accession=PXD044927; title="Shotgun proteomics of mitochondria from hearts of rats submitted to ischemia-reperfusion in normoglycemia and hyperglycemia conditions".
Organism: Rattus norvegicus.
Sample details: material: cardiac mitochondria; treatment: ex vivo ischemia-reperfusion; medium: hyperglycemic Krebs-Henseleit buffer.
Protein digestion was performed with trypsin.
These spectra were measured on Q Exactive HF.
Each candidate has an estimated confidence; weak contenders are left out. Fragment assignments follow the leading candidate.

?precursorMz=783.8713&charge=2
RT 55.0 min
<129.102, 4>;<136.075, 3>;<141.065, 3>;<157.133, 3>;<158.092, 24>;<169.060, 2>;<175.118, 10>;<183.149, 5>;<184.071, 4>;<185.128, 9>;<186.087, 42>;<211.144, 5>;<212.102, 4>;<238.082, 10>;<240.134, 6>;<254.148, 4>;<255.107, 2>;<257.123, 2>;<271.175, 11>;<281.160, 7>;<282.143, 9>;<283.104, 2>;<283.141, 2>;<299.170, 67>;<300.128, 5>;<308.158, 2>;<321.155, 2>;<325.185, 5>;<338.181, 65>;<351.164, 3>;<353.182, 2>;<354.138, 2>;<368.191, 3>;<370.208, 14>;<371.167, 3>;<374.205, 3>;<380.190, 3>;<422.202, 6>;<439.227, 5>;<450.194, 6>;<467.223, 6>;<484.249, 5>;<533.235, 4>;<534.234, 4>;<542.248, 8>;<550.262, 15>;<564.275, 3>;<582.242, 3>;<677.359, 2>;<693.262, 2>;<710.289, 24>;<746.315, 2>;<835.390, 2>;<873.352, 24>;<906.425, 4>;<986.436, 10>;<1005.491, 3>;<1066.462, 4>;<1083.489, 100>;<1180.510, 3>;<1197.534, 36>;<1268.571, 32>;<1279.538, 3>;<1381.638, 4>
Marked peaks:
157.13,internal-AL-CO
158.09,a2
169.06,b2-NH3
175.12,y1
185.13,internal-AL
186.09,b2
271.18,a3
281.16,b3-H2O
282.14,b3-NH3
299.17,b3
353.18,b4-NH3
370.21,b4
467.22,b5-NH3
484.25,b5
533.24,y8-H2O++
542.25,y8++
1066.46,y8-NH3
1083.49,y8
1180.51,y9-NH3
1197.53,y9
1268.57,y10
1381.64,y11
Interpretation: NALANQ(+0.98)SDC(+125.05)VLHR (confidence 0.60)